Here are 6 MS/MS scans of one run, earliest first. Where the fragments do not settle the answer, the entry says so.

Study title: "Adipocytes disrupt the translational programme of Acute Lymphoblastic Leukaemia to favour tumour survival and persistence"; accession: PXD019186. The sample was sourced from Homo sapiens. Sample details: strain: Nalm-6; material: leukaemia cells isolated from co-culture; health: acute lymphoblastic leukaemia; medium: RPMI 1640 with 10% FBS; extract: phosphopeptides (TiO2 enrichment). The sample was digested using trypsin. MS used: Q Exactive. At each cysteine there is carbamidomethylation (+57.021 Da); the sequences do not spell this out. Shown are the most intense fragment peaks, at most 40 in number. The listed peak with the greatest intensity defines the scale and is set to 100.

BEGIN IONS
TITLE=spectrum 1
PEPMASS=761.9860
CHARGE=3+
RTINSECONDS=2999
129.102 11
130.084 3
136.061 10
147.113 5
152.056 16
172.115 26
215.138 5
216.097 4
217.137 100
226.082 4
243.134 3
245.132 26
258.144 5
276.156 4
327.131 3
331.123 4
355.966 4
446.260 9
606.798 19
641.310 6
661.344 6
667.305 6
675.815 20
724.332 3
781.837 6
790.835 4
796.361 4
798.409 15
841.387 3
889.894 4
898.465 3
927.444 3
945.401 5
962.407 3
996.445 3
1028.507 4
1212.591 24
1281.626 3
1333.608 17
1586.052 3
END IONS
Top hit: MLENTDNSS(ph)PSTEHSQGLEK
How sure: fairly high
Also possible: -
PTMs: phosphorylation on S9
Share of listed intensity explained: 65%
Bond coverage: 10 of 19
Peaks accounted for: 129.102 y1-H2O+, 130.084 y1-NH3+, 147.113 y1+, 215.138 int(LE-CO), 216.097 int(NT), 217.137 a2+, 243.134 int(LE), 245.132 b2+, 258.144 y2-H2O+, 276.156 y2+, 331.123 int(NTD), 446.260 y4+, 606.798 y11++, 641.310 y12-H3PO4++, 661.344 y6+, 781.837 y14-H2O++, 790.835 y14++, 798.409 y7+, 927.444 y8+, 1028.507 y9+, 1212.591 y11+

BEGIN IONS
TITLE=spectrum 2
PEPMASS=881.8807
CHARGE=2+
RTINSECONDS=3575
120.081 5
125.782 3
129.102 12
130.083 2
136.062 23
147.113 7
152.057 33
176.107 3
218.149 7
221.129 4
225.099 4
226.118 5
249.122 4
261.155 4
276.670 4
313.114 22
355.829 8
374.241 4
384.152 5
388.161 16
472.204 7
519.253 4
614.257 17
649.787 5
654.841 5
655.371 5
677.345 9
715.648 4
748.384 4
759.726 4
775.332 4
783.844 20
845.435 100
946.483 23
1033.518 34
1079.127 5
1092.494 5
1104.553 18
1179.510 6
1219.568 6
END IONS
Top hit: FTS(ph)QDASTPASSELNK
How sure: fairly high
Also possible: FT(ph)SQDASTPASSELNK - very low
PTMs: phosphorylation on S3
Share of listed intensity explained: 52%
Bond coverage: 11 of 15
Peaks accounted for (best match): 120.081 Imm-F, 129.102 y1-H2O+, 147.113 y1+, 221.129 a2+, 249.122 b2+, 261.155 y2+, 374.241 y3+, 472.204 int(PASSE), 677.345 y6+, 748.384 y7+, 845.435 y8+, 946.483 y9+, 1033.518 y10+, 1104.553 y11+, 1219.568 y12+

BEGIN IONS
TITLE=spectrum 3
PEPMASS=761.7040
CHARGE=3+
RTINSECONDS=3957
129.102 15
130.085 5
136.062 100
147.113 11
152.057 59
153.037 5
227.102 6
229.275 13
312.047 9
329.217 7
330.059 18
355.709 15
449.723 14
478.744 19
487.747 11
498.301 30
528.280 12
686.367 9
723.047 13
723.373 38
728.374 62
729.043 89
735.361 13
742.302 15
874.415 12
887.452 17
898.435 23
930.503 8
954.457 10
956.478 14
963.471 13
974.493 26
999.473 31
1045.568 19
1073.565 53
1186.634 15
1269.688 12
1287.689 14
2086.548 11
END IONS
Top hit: RLIDSSGSASVLTHSSSGNS(ph)LK
How sure: very low
Also possible: RLIDSSGSASVLTHS(ph)SSGNSLK - very low; RLIDSSGSASVLTHSS(ph)SGNSLK - very low; RLIDSSGSASVLTHSSS(ph)GNSLK - very low
Peaks accounted for (best match): 129.102 y1-H2O+, 130.085 y1-NH3+, 147.113 y1+, 329.217 y3-H3PO4+, 449.723 y9-H3PO4++, 478.744 b10-H2O++, 487.747 b10++, 498.301 b4+, 528.280 b11-H2O++, 729.043 precursor-H3PO4+++, 887.452 b9+, 898.435 y9-H3PO4+, 956.478 b10-H2O+, 963.471 b20-H3PO4++, 974.493 b10+, 999.473 y10-H3PO4+, 1073.565 b11+, 1186.634 b12+, 1269.688 b13-H2O+, 1287.689 b13+

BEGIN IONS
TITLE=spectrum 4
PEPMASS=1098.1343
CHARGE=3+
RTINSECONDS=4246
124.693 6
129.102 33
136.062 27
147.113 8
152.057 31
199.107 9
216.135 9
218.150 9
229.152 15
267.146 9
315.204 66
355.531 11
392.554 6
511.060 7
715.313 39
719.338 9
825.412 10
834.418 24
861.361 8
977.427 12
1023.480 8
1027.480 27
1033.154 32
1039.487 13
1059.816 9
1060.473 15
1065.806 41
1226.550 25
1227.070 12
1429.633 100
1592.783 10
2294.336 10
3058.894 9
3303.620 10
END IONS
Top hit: KSS(ph)FNVSDVARPEAAGS(ph)PPEEGGCTEGTPAK
How sure: very low
Also possible: KSS(ph)FNVS(ph)DVARPEAAGSPPEEGGCTEGTPAK - very low; KSSFNVS(ph)DVARPEAAGS(ph)PPEEGGCTEGTPAK - very low
Peaks accounted for (best match): 129.102 y1-H2O+, 147.113 y1+, 199.107 b2-NH3+, 216.135 b2+, 218.150 y2+, 315.204 y3+, 715.313 y14++, 977.427 y10+, 1226.550 y25-H3PO4++, 1429.633 y14+

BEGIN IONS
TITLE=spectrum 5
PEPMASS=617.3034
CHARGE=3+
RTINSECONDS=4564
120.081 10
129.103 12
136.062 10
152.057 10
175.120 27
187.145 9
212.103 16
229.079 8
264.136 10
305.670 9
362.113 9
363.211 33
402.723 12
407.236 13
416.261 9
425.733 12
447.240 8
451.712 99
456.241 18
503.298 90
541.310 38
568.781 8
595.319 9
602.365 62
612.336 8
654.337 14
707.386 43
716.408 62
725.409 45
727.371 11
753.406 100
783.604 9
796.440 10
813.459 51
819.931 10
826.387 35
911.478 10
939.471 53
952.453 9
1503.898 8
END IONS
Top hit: LT(ph)QYHGGSLPNVSQLR
How sure: low
Also possible: LTQYHGGS(ph)LPNVSQLR - low
Peaks accounted for (best match): 175.120 y1+, 212.103 int(PN), 407.236 y7++, 416.261 y3+, 503.298 y4+, 602.365 y5+, 716.408 y6+, 796.440 y7-NH3+, 813.459 y7+, 819.931 y15-H3PO4++, 826.387 b8-H3PO4+, 939.471 b9-H3PO4+

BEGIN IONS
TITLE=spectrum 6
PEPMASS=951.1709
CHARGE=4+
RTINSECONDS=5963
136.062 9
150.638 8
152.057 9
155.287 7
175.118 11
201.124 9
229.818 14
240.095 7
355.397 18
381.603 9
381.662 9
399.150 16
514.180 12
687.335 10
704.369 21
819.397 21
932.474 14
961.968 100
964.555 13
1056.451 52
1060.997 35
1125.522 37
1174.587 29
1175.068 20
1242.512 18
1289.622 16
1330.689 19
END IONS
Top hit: ADPGEDDLGGTVDIVES(ph)EPENDHGVELLDQNSSIR
How sure: fairly high
Also possible: -
PTMs: phosphorylation on S17
Share of listed intensity explained: 69%
Bond coverage: 8 of 34
Peaks accounted for: 175.118 y1+, 201.124 int(TV), 399.150 int(DPGE), 514.180 int(PGEDD), 687.335 y6-NH3+, 704.369 y6+, 819.397 y7+, 932.474 y8+, 961.968 y17++, 1060.997 y19-H3PO4++, 1125.522 y20-H3PO4++, 1174.587 y10+, 1175.068 y21-H3PO4++, 1242.512 b13+, 1330.689 y12+